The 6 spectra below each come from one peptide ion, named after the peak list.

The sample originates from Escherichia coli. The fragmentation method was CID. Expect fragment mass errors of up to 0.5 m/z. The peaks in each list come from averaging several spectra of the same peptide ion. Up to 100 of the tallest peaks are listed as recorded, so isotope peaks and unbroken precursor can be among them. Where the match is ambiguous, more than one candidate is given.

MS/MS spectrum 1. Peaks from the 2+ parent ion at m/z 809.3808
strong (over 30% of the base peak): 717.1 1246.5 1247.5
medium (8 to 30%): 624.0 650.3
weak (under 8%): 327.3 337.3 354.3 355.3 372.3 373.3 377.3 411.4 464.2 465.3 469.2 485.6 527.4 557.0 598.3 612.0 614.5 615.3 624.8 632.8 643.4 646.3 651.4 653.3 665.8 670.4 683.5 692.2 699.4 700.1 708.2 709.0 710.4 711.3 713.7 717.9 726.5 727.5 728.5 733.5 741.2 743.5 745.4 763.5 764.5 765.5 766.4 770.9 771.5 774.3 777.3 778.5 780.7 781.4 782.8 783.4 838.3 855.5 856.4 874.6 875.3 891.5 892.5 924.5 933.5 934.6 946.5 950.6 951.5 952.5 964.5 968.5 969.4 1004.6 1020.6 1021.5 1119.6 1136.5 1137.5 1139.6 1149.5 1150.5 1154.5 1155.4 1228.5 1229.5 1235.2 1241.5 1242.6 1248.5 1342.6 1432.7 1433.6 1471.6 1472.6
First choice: GQWPEEQLWSTEK
Conf.: near certain, 99%
Runners-up: none
Monoisotopic mass: 1616.7471 Da
Peak identities:
464.2 → y4
650.3 → y5 +W
763.5 → y6 +L
891.5 → y7 +Q
1020.6 → y8 +E
1149.5 → y9 +E
1246.5 → y10 +P
624.0 → y10^2
1432.7 → y11 +W
717.1 → y11^2
372.3 → b3 +GQW
727.5 → b6 +PEE
855.5 → b7 +Q
968.5 → b8 +L
1154.5 → b9 +W
745.4 → y6-H2O
699.4 → a6
373.3 → b3+i
465.3 → y4+i
651.4 → y5+i
728.5 → b6+i
764.5 → y6+i
856.4 → b7+i
892.5 → y7+i
969.4 → b8+i
1021.5 → y8+i
1150.5 → y9+i
1155.4 → b9+i
1247.5 → y10+i
1433.6 → y11+i

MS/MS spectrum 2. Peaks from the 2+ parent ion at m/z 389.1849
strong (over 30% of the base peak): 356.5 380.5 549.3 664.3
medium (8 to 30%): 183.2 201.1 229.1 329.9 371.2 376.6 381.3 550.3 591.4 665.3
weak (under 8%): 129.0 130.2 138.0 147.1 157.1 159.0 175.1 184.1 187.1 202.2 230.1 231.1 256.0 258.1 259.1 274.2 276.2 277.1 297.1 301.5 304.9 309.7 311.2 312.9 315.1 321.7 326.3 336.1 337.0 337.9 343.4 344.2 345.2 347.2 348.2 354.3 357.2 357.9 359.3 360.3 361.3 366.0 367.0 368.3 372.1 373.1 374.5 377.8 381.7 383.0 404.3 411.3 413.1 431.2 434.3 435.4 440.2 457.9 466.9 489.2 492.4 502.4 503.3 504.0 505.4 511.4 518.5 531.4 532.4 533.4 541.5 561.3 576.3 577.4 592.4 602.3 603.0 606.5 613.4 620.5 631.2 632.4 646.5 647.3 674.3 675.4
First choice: LDDSAEK
Conf.: near certain, 99%
Runners-up: none
Monoisotopic mass: 776.3552 Da
Peak identities:
147.1 → y1 +K
347.2 → y3 +AE
434.3 → y4 +S
549.3 → y5 +D
664.3 → y6 +D
229.1 → b2 +LD
344.2 → b3 +D
631.2 → b6 +SAE
201.1 → a2
380.5 → precursor-H2O^2
435.4 → y4+i
550.3 → y5+i
665.3 → y6+i

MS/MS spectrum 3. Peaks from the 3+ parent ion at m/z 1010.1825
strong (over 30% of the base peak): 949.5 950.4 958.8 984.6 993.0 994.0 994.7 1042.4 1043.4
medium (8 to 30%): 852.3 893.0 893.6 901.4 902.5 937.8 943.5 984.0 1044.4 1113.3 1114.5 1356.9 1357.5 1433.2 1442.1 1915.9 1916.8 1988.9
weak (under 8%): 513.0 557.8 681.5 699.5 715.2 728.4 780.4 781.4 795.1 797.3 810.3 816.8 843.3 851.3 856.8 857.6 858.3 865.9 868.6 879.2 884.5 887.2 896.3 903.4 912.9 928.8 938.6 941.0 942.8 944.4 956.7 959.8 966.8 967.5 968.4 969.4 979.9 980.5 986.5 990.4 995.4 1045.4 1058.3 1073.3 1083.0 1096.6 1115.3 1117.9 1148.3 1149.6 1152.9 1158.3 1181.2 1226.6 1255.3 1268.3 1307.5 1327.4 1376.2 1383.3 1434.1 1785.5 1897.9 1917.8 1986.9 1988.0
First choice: GQPM(+15.99)LNTAIDAAEM(+15.99)ILTLAPETNGQVAVK
Conf.: very likely, 90%
Runners-up: none
Monoisotopic mass: 3027.5257 Da
Peak identities:
1113.3 → y11
1226.6 → y12 +L
986.5 → y19^2
795.1 → b15^2
1915.9 → b18 +LTL
958.8 → b18^2
1986.9 → b19 +A
994.0 → b19^2
1356.9 → b26^2
1442.1 → b28^2 +AV
893.0 → b17-H2O^2
1897.9 → b18-H2O
949.5 → b18-H2O^2
1383.3 → b27-H2O^2
1042.4 → y10 or b20^2
1433.2 → b28-H2O^2 or b28-NH3^2

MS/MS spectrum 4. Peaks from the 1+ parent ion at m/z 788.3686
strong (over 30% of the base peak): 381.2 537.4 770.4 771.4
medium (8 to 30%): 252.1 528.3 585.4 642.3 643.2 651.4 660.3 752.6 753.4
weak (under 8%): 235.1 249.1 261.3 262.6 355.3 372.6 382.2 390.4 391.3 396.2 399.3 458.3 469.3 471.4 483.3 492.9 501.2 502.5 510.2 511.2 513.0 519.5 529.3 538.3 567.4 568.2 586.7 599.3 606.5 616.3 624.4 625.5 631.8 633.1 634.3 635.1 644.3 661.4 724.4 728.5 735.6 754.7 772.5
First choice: HNFEGGK
Conf.: near certain, 99%
Runners-up: none
Monoisotopic mass: 787.3613 Da
Peak identities:
537.4 → y5
651.4 → y6 +N
252.1 → b2 +HN
528.3 → b4 +FE
585.4 → b5 +G
642.3 → b6 +G
381.2 → b3-H2O
770.4 → precursor-H2O
382.2 → b3-H2O+i
529.3 → b4+i
538.3 → y5+i
643.2 → b6+i

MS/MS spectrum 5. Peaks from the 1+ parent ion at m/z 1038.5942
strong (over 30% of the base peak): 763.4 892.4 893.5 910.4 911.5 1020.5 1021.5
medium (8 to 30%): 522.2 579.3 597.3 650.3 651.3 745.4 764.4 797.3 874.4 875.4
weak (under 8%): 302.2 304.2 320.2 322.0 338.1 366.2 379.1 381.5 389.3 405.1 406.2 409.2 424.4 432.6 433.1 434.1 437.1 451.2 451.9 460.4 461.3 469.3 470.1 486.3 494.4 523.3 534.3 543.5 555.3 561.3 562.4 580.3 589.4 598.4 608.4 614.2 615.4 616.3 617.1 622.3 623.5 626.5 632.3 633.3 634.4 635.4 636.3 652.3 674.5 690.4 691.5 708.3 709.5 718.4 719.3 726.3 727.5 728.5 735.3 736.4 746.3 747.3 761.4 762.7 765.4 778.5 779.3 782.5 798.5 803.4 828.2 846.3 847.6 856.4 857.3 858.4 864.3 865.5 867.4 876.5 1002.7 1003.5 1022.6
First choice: KLAEHALEK
Conf.: near certain, 99%
Runners-up: none
Monoisotopic mass: 1037.5869 Da
Peak identities:
597.3 → y5
797.3 → y7 +AE
910.4 → y8 +L
650.3 → b6
763.4 → b7 +L
892.4 → b8 +E
561.3 → b5-H2O
632.3 → b6-H2O
745.4 → b7-H2O
874.4 → b8-H2O
579.3 → b5 or y5-H2O
1020.5 → precursor-H2O
598.4 → y5+i
633.3 → b6-H2O+i
651.3 → b6+i
746.3 → b7-H2O+i
764.4 → b7+i
875.4 → b8-H2O+i
893.5 → b8+i
911.5 → y8+i

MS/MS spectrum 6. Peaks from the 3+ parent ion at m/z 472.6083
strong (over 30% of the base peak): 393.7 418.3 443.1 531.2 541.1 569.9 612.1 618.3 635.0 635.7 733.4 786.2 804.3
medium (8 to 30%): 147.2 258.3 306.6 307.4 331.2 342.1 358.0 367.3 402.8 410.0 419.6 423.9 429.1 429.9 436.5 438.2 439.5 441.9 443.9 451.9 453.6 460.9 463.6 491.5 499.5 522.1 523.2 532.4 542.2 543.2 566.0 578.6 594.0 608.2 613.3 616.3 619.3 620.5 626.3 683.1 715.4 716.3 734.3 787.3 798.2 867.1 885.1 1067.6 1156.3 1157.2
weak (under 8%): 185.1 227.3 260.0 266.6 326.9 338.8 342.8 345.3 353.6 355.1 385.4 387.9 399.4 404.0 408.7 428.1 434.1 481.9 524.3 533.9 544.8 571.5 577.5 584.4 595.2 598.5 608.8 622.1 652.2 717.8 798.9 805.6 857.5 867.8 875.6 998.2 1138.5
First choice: IAGLSVAADSLSAIK
Conf.: near certain, 99%
Runners-up: none
Monoisotopic mass: 1414.8031 Da
Peak identities:
147.2 → y1 +K
260.0 → y2 +I
331.2 → y3 +A
418.3 → y4 +S
531.2 → y5 +L
618.3 → y6 +S
733.4 → y7 +D
367.3 → y7^2
804.3 → y8 +A
402.8 → y8^2
438.2 → y9^2 +A
616.3 → y13^2
185.1 → b2 +IA
355.1 → b4 +GL
541.1 → b6 +SV
612.1 → b7 +A
306.6 → b7^2
342.1 → b8^2 +A
798.2 → b9 +D
443.1 → b10^2 +S
635.0 → b14^2
523.2 → b6-H2O
1138.5 → b13-H2O
569.9 → b13-H2O^2
626.3 → b14-H2O^2
524.3 → b6-H2O+i
542.2 → b6+i
619.3 → y6+i
734.3 → y7+i